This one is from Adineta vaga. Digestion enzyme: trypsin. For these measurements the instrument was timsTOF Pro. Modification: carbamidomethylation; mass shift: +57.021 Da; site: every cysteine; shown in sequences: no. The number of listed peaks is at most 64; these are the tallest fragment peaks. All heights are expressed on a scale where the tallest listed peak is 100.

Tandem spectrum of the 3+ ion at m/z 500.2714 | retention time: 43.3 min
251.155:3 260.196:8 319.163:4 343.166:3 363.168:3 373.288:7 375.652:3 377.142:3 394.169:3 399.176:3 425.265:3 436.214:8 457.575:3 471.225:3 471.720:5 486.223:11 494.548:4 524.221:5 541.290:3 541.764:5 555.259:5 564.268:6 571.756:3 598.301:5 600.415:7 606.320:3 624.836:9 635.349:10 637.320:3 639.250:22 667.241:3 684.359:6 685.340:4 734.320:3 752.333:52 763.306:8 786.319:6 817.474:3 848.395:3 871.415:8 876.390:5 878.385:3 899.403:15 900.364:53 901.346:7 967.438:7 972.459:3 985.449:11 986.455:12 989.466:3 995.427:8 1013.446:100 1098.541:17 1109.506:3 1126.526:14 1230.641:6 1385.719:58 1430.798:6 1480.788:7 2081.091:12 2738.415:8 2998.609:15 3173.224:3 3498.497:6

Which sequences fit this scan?
IHRDDDFNILLK
ID confidence: 99%

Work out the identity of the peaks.
b2 = 251.155, y2 = 260.196, y3 = 373.288, HRDD internal = 524.221, b9-NH3++ = 555.259, y5 = 600.415, y10++ = 624.836, y11-H2O++ = 684.359, b6-H2O = 734.320, b6 = 752.333, b7 = 899.403, a8 = 985.449, a8 13C = 986.455, b8-H2O = 995.427, b8 = 1013.446, a9 = 1098.541, b9-NH3 = 1109.506, b9 = 1126.526, y10-H2O = 1230.641, y11 = 1385.719

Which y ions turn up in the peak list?
y2, y3, y5, y10 and y11.

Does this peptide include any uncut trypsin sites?
It contains 1, located after R3.

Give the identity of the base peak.
That's b8 at m/z 1013.446, in other words the first 8 residues (IHRDDDFN), charge 1+.